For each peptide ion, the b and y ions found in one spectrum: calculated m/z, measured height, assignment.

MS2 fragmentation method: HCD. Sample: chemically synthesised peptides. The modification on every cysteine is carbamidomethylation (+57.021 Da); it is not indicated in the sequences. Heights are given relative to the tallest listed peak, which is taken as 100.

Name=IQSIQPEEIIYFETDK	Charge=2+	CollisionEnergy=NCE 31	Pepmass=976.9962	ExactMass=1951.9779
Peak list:
147.113,6 y1
242.150,80 b2
262.140,3 y2
329.182,68 b3
363.187,10 y3
442.266,9 b4
492.230,11 y4
570.325,10 b5
639.298,27 y5
692.338,9 y11++
802.362,41 y6
915.446,23 y7
1028.530,11 y8
1157.573,7 y9
1286.615,3 y10
1383.668,100 y11
1511.726,12 y12
1711.843,6 y14
$$$$

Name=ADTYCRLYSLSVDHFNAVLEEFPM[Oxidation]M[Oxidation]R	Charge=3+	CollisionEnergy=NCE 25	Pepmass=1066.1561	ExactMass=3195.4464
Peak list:
566.242,43 y4
713.311,36 y5
826.882,32 y13++
841.386,68 b14++
842.354,48 y6
914.920,68 b15++
971.396,41 y7
971.941,73 b16++
1007.460,99 b17++
1056.994,100 b18++
1084.480,72 y8
1113.536,34 b19++
1178.057,27 b20++
1183.549,30 y9
1242.579,30 b21++
1243.578,65 b10
1254.586,21 y10
1316.113,19 b22++
1368.629,40 y11
1429.678,11 b12
1544.705,36 b13
$$$$

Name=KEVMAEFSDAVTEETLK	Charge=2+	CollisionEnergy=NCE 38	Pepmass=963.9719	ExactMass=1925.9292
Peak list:
147.113,75 y1
258.145,79 b2
260.197,52 y2
357.213,72 b3
361.245,73 y3
488.254,36 b4
490.287,62 y4
503.259,5 y9++
554.753,6 b10++
559.291,30 b5
619.330,49 y5
654.811,16 b12++
688.333,39 b6
720.377,100 y6
819.446,38 y7
835.402,16 b7
835.403,16 y15++
890.483,39 y8
1005.510,27 y9
1037.461,25 b9
1092.542,32 y10
1108.498,38 b10
1207.566,21 b11
1239.610,37 y11
1368.653,14 y12
1439.690,20 y13
1570.730,8 y14
$$$$

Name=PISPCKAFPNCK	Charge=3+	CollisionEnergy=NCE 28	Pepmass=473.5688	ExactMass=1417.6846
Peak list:
147.113,12 y1
211.144,29 b2
259.623,5 y4++
298.176,12 b3
307.143,7 y2
333.157,2 y5++
342.181,2 b6++
377.699,9 b7++
421.186,4 y3
432.723,4 y7++
451.234,7 b8++
512.739,8 y8++
518.239,48 y4
555.260,6 b5
561.265,44 y9++
604.781,100 y10++
636.797,2 b11++
661.323,25 y11++
665.308,20 y5
683.354,2 b6
736.345,17 y6
754.392,2 b7
864.440,5 y7
1024.470,2 y8
$$$$

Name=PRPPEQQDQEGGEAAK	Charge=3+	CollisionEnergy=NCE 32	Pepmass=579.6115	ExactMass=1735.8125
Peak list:
147.113,23 y1
218.150,21 y2
254.161,100 b2
289.187,16 y3
353.188,14 b6++
417.217,15 b7++
474.730,28 b8++
532.273,43 y6
538.760,13 b9++
577.309,28 b5
661.315,30 y7
705.368,30 b6
742.337,50 y14++
789.374,16 y8
904.401,27 y9
$$$$

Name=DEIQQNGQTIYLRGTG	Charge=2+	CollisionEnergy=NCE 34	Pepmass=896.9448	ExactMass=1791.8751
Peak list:
245.077,100 b2
358.161,23 b3
390.210,34 y4
486.219,9 b4
503.294,34 y5
614.278,5 b5
666.357,87 y6
718.368,2 y13++
779.441,27 y7
785.342,3 b7
880.489,37 y8
1008.547,12 y9
1065.569,42 y10
1179.612,43 y11
1307.670,23 y12
1435.729,8 y13
$$$$

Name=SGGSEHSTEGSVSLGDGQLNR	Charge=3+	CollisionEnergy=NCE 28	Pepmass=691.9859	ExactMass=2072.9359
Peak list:
175.119,5 y1
289.162,7 y2
402.246,8 y3
436.733,9 y8++
465.183,3 b10++
480.249,7 y9++
508.699,8 b11++
530.305,3 y4
558.234,7 b12++
587.326,26 y5
601.750,14 b13++
658.292,5 b14++
686.802,2 b15++
702.353,21 y6
743.295,2 b8
759.374,100 y7
760.371,30 y15++
929.360,5 b10
959.490,33 y9
1016.392,15 b11
1115.460,7 b12
1202.492,9 b13
1315.576,2 b14
$$$$

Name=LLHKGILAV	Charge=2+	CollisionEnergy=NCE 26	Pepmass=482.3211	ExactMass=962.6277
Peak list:
118.086,37 y1
189.123,65 y2
227.175,24 b2
302.207,5 y3
331.721,5 b6++
364.234,20 b3
369.237,100 y7++
388.263,32 b7++
423.782,96 b8++
425.779,36 y8++
492.329,5 b4
549.351,25 b5
600.408,19 y6
662.435,39 b6
737.467,91 y7
775.519,63 b7
846.556,45 b8
850.551,8 y8
$$$$

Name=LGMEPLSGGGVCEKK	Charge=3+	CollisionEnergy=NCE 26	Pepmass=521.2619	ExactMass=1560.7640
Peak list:
147.113,5 y1
171.113,10 b2
275.208,5 y2
302.153,5 b3
389.200,1 y7++
417.711,4 y8++
431.196,7 b4
461.227,7 y9++
517.769,4 y10++
528.249,4 b5
564.281,4 y4
566.295,100 y11++
630.816,20 y12++
641.333,4 b6
696.336,27 y13++
720.371,1 y6
724.847,91 y14++
777.392,4 y7
834.414,9 y8
921.446,16 y9
1034.530,3 y10
1131.583,6 y11
$$$$

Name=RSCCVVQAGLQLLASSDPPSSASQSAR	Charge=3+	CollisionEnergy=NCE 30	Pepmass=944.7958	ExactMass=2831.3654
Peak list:
175.119,12 y1
445.720,3 y9++
481.221,2 b8++
494.246,57 y10++
509.731,13 b9++
548.279,7 y5
566.273,18 b10++
619.316,3 y6
630.303,17 b11++
686.845,27 b12++
706.348,4 y7
743.387,4 b13++
762.339,4 b6
793.380,3 y8
890.397,21 b7
923.451,3 b17++
936.477,11 y19++
961.434,8 b8
987.485,100 y10
1018.456,14 b9
1102.512,12 y11
1131.540,9 b10
1189.544,4 y12
1259.598,10 b11
1276.576,13 y13
1347.614,10 y14
1485.766,3 b13
$$$$